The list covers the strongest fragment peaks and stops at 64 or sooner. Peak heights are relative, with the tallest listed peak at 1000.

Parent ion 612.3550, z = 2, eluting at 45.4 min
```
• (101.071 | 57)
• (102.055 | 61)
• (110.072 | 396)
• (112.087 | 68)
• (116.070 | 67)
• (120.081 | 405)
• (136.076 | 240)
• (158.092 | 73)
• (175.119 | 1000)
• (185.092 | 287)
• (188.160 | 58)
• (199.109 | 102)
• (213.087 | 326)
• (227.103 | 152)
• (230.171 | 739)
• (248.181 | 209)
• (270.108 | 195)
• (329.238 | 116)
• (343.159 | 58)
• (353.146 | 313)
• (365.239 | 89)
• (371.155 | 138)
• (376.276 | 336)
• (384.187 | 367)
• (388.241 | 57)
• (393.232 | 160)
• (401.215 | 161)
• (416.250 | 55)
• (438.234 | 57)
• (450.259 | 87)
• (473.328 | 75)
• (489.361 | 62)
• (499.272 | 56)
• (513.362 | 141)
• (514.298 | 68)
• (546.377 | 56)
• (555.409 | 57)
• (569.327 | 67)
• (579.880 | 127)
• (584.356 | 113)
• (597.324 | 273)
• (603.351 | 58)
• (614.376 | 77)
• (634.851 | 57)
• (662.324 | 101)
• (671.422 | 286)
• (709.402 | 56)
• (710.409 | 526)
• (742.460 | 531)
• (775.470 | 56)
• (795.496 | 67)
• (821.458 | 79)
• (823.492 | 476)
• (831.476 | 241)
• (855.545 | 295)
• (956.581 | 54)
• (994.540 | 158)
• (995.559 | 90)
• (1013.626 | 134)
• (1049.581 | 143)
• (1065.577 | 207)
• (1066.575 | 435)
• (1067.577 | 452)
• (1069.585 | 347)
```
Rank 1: [TMT6plex]-YGFLLPER
Estimated confidence: firm, 99%
Could also be: none in contention
PTMs: a TMT 6/10/11-plex tag on the N-terminus; Molecular formula: C56[13C]4H91N12[15N]O14; Mass error: +3.4 ppm; Backbone bonds with an ion: 6 of 7; From protein: Carboxypeptidase B2 (Cpb2, Q9EQV9); Protein's organism: Rattus norvegicus; Stretches of unproven order: P6-E7
Fragment assignments: 102.055 immonium E, 112.087 immonium R-NH3, 120.081 immonium F, 136.076 immonium Y, 158.092 y1-NH3, 175.119 y1, 230.171 cleaved tag, 365.239 a1, 384.187 y3-NH3, 393.232 b1, 401.215 y3, 450.259 b2, 514.298 y4, 569.327 a3, 597.324 b3, 603.351 prec-H2O++, 710.409 b4, 795.496 a5, 823.492 b5, 831.476 y7, 1049.581 b7

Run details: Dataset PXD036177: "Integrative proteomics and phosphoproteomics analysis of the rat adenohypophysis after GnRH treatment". Taxonomy: Rattus norvegicus. Recorded for this sample: material: adenohypophysis; multiplexed conditions: negative control and GnRH (gonadorelin) treated. Enzymatic digestion was performed using trypsin. For these measurements the instrument was Q Exactive HF and fragmentation was done by HCD.